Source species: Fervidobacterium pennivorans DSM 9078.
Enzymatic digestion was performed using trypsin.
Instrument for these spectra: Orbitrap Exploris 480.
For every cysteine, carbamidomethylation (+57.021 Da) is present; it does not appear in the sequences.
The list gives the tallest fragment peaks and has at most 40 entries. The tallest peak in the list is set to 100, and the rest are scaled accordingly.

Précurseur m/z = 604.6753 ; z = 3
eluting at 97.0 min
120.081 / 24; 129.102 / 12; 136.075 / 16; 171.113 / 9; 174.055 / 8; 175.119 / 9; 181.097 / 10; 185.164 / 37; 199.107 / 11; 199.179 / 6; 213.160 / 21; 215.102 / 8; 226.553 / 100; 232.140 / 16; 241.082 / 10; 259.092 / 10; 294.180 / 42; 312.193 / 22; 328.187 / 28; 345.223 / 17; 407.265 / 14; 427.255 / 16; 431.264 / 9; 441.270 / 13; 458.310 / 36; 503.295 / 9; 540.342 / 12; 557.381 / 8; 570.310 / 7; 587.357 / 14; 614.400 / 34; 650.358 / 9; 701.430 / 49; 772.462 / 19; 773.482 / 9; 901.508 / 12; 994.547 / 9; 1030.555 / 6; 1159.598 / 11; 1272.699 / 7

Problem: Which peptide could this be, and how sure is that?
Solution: VIDVLIEEEASGVLIGR
Confidence in the match: 0.99

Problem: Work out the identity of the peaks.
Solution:
171.113 → int. IG
175.119 → y(1)
185.164 → a(2)
213.160 → b(2)
215.102 → int. DV
232.140 → y(2)
241.082 → int. EE-H2O
259.092 → int. EE
328.187 → b(3)
345.223 → y(3)
427.255 → b(4)
441.270 → int. IDVL
458.310 → y(4)
540.342 → b(5)
557.381 → y(5)
614.400 → y(6)
701.430 → y(7)
772.462 → y(8)
901.508 → y(9)
1030.555 → y(10)
1159.598 → y(11)

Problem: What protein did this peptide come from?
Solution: Ribosomal protein uS12 methylthiotransferase RimO (rimO, H9UDW7), residues 375 to 391.

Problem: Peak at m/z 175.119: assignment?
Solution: For m/z 175.119, the assignment is y(1): the last residue (R), charge 1+.

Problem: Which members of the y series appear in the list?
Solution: y1, y2, y3, y4, y5, y6, y7, y8, y9, y10 and y11.